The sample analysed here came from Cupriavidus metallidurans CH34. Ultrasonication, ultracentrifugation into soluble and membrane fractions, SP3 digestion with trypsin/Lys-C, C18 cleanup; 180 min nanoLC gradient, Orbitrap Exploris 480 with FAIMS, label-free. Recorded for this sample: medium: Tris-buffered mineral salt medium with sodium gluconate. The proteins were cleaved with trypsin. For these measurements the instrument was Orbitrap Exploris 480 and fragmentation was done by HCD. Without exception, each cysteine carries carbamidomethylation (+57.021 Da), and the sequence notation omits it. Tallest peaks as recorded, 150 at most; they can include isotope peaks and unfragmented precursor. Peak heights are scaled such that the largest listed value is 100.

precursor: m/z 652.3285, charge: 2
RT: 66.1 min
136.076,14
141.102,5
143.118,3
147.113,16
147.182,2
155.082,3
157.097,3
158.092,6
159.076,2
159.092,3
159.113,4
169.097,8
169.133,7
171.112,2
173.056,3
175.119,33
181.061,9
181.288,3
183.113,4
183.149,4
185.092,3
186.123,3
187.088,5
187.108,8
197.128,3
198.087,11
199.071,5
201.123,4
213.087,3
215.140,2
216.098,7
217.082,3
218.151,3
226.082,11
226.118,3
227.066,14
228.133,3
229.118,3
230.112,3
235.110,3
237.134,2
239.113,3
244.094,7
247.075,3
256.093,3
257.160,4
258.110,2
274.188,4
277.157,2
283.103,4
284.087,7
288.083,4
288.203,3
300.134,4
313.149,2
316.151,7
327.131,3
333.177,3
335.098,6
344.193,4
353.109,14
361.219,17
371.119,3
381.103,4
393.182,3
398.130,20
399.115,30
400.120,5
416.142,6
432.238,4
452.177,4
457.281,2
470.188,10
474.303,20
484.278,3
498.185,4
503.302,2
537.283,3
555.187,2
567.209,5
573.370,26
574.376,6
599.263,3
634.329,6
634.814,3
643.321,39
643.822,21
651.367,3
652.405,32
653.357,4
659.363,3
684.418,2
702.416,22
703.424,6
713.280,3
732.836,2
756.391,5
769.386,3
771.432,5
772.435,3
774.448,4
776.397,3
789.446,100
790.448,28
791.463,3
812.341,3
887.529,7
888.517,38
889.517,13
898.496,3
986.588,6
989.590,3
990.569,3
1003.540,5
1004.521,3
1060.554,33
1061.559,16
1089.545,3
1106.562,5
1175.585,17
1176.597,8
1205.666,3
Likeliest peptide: QDGDVSEVLSVR
Estimated confidence: 99%
PTMs: none | Elemental formula: C53H90N16O22 | Calculated monoisotopic mass: 1302.6416 Da | Error: +0.7 ppm | Bond coverage: 11 of 11 | Protein match: Sulfate adenylyltransferase subunit 2 (cysD, Q1LJJ0) | Taxon: Cupriavidus metallidurans | Order not shown by the fragments: none
Peak assignments:
mz,ion
158.092,y1-NH3
159.113,int VS-CO
169.097,int VS-H2O
173.056,int DG
175.119,y1
183.113,int LS-H2O
187.108,int VS
199.071,int SE-H2O
201.123,int LS
216.098,a2
217.082,int SE
226.082,b2-H2O
227.066,b2-NH3
229.118,int EV
244.094,b2
257.160,y2-NH3
274.188,y2
283.103,b3-H2O
284.087,b3-NH3
288.083,int DGD
316.151,int VSE
344.193,y3-NH3
361.219,y3
398.130,b4-H2O
399.115,b4-NH3
400.120,b4-NH3 isotope
416.142,b4
457.281,y4-NH3
474.303,y4
498.185,b5-NH3
573.370,y5
574.376,y5 isotope
643.321,precursor-H2O++
643.822,precursor-H2O++ isotope
702.416,y6
703.424,y6 isotope
713.280,b7-H2O
771.432,y7-H2O
772.435,y7-H2O isotope
789.446,y7
790.448,y7 isotope
812.341,b8-H2O
888.517,y8
889.517,y8 isotope
1003.540,y9
1060.554,y10
1061.559,y10 isotope
1175.585,y11
1176.597,y11 isotope